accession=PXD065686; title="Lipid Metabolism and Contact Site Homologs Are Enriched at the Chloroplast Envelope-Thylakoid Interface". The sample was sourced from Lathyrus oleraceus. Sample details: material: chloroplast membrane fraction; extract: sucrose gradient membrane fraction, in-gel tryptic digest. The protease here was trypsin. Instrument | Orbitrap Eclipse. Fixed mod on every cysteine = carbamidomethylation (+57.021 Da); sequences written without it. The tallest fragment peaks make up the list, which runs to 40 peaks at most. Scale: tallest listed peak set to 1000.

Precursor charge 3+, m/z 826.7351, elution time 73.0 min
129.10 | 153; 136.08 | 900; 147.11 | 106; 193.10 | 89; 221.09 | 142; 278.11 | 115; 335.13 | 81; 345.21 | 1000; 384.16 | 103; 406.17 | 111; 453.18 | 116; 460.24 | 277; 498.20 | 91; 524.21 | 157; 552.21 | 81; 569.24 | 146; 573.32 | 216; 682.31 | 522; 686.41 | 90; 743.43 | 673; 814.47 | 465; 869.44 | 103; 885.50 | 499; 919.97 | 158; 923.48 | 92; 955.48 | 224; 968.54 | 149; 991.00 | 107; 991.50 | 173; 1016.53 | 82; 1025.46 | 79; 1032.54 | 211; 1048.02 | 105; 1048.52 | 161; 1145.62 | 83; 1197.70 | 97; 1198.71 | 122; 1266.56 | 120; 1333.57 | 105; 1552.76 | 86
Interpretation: YGYNAATGKYEDLM[+15.9949]AAGIIDPTK
Confidence: very high
Mods: oxidation on M14
Chemical formula: C110H168N26O37S
Precursor mass error: +2.0 ppm
Matched intensity: 85%
Backbone bonds with an ion: 17 of 22
Stretches of unproven order: Y1-G2, G8-K9, Y10-D12, P21-T22
Explained peaks: 129.10 is y1-H2O; 136.08 is Y immonium; 147.11 is y1; 193.10 is a2; 221.09 is b2; 278.11 is int(YN); 335.13 is int(GYN); 345.21 is y3; 384.16 is b3; 406.17 is int(GYNA); 460.24 is y4; 498.20 is b4; 552.21 is b5-NH3; 569.24 is b5; 573.32 is y5; 686.41 is y6; 743.43 is y7; 814.47 is y8; 869.44 is y16^2; 885.50 is y9; 919.97 is y17^2; 923.48 is y18-CH4SO^2; 955.48 is y18^2; 968.54 is y10-CH4SO; 991.00 is y19^2; 991.50 is y19^2 13C; 1032.54 is y10; 1048.02 is y20^2; 1048.52 is y20^2 13C; 1145.62 is y11; 1333.57 is b12; 1552.76 is y14